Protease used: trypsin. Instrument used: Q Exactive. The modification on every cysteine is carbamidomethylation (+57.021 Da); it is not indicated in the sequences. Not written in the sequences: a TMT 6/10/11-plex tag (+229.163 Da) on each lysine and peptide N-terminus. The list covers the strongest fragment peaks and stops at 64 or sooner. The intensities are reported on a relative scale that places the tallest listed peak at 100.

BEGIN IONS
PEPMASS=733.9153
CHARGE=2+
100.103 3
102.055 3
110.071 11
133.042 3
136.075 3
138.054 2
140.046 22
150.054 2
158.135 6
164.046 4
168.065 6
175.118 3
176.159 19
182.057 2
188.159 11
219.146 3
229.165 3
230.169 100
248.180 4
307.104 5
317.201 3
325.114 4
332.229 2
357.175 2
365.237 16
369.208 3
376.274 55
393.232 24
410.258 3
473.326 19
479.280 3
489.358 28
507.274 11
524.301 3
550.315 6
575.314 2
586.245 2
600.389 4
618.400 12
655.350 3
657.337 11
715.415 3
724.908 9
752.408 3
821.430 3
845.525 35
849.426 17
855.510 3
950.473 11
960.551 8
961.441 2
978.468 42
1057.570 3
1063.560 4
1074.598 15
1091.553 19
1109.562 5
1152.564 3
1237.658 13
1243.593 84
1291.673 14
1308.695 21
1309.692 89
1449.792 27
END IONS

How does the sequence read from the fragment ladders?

Converting the precursor at m/z 733.9153 (2+) to neutral mass gives 1465.816 Da.

y fragments, read from the C-terminus, starting with one water and one proton (19.018):
y1 376.274: +357.256 = K(+229.16)
y2 489.358: +113.084 = L/I
y3 618.400: +129.042 = E
y5 845.525: +227.125 = a gap consistent with A + R, or L/I + N, or Q + V
y6 960.551: +115.026 = D
y7 1074.598: +114.047 = N
From the final y ion to the whole peptide (MH+): 392.23 = Y with the terminal +229.16

The b ions, taken from the N-terminus, build up from a proton (1.007):
b1 393.232: +392.225 = Y with the terminal +229.16
b2 507.274: +114.042 = N
b ion 849.426: +342.152 = residues left unassigned
b ion 978.468: +129.042 = E
b ion 1091.553: +113.085 = L/I
MH+ less water exceeds the last b ion by 357.26, corresponding to K(+229.16)

Partial sequence: YND<227.125>ELK. L stands for leucine or isoleucine, which have the same mass.

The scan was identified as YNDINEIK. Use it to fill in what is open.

- IN: calculated 227.127, observed 227.125
Total: 1465.818 Da calculated, 1465.816 Da from the precursor.

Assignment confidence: confident, 98%
Identified fragments: 376.27 y1 | 489.36 y2 | 618.40 y3 | 845.53 y5 | 960.55 y6 | 1074.60 y7 | 393.23 b1 | 507.27 b2 | 849.43 b5 | 978.47 b6 | 1091.55 b7 | 600.39 y3-H2O | 715.42 y4-NH3 | 1057.57 y7-NH3 | 961.44 b6-NH3 | 365.24 a1 | 479.28 a2 | 821.43 a5 | 950.47 a6 | 1063.56 a7 | 724.91 p-H2O^2 | 357.18 internal INE | 102.06 Imm-E | 136.08 Imm-Y | 230.17 tag ion